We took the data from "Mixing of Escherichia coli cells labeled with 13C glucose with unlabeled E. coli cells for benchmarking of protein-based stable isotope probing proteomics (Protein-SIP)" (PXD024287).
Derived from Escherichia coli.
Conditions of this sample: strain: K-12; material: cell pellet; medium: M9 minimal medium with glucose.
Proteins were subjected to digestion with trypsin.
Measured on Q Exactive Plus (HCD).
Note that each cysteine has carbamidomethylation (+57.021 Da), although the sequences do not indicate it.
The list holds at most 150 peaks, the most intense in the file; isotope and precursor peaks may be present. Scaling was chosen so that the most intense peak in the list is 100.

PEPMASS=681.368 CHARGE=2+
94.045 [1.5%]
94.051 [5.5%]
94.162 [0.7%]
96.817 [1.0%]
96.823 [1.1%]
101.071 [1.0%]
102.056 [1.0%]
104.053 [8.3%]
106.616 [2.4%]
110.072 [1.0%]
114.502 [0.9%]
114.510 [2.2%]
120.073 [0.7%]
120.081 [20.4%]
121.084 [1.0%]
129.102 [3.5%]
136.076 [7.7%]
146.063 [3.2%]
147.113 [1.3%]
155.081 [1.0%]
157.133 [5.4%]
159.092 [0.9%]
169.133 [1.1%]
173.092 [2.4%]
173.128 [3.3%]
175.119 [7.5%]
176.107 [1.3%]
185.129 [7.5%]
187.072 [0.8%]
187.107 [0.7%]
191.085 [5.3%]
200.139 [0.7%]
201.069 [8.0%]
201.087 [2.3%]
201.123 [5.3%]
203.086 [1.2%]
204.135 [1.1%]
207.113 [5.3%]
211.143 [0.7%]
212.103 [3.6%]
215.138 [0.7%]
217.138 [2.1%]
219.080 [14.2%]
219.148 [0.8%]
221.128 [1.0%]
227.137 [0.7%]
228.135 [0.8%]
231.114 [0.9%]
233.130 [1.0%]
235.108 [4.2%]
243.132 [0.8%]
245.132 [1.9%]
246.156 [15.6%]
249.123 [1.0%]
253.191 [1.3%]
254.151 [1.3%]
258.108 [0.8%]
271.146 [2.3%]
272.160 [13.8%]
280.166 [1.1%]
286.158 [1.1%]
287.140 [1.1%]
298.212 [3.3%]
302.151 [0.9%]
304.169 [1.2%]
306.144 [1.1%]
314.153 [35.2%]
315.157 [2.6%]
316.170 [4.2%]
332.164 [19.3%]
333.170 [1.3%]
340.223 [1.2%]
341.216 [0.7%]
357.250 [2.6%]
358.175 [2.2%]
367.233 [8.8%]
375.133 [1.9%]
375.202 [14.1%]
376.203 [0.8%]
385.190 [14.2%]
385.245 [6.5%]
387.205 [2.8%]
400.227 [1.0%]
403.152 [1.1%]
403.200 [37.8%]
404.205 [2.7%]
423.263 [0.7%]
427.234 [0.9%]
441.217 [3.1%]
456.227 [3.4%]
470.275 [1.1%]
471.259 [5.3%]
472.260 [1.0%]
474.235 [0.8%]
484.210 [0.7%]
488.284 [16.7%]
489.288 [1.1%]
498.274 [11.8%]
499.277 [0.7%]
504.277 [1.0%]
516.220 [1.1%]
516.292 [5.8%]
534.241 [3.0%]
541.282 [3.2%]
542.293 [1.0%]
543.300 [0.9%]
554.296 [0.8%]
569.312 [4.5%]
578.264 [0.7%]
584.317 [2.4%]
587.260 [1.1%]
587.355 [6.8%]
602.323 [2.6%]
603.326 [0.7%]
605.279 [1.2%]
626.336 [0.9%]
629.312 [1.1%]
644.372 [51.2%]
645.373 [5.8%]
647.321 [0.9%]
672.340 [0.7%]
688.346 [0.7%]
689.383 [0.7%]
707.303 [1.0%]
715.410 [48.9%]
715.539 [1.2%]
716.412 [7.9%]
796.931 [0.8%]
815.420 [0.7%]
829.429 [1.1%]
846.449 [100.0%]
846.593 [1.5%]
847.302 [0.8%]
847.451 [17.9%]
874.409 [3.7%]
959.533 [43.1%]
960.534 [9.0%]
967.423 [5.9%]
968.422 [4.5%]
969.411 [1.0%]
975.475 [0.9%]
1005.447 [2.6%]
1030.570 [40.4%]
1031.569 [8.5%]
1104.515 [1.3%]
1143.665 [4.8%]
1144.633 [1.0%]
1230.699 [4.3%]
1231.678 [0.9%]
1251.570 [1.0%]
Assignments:
* 175.12 = y1 +R
* 246.16 = y2 +A
* 375.20 = y3 +E
* 488.28 = y4 +L
* 587.36 = y5 +V
* 644.37 = y6 +G
* 715.41 = y7 +A
* 846.45 = y8 +M
* 959.53 = y9 +I
* 1030.57 = y10 +A
* 1143.67 = y11 +I
* 219.08 = b2 +MS
* 332.16 = b3 +I
* 403.20 = b4 +A
* 647.32 = b6 +IM
* 358.18 = y3-NH3
* 470.28 = y4-H2O
* 471.26 = y4-NH3
* 829.43 = y8-NH3
* 201.07 = b2-H2O
* 314.15 = b3-H2O
* 385.19 = b4-H2O
* 498.27 = b5-H2O
* 629.31 = b6-H2O
* 191.09 = a2
* 304.17 = a3
* 157.13 = IA-CO internal
* 173.09 = EA-CO internal
* 173.13 = SI-CO internal
* 185.13 = IA internal
* 201.09 = EA internal
* 201.12 = SI internal
* 203.09 = MA internal
* 215.14 = LE-CO internal
* 217.14 = IM-CO internal
* 228.14 = AGV internal
* 243.13 = LE internal
* 245.13 = IM internal
* 254.15 = SIA-H2O internal
* 272.16 = SIA internal
* 298.21 = IAI internal
* 316.17 = AIM internal
* 341.22 = AGVL internal
* 385.25 = SIAI internal
* 387.21 = AIMA internal
* 102.06 = E immonium
* 104.05 = M immonium
* 315.16 = b3-H2O M+1
* 333.17 = b3 M+1
* 376.20 = y3 M+1
* 404.21 = b4 M+1
* 472.26 = y4-NH3 M+1
* 489.29 = y4 M+1
* 499.28 = b5-H2O M+1
* 645.37 = y6 M+1
* 716.41 = y7 M+1
* 847.45 = y8 M+1
* 960.53 = y9 M+1
* 1031.57 = y10 M+1
Best match: MSIAIMAGVLEAR
Match confidence: very high, 99%
Modified residues: none; Matched intensity: 78%; Bond coverage: 11 of 12; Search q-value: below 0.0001; Protein: Bifunctional aspartokinase/homoserine dehydrogenase 1 (thrA, P00561); Protein's organism: Escherichia coli; Precursor neutral mass: 1360.721 Da; Order taken from the database: M1-S2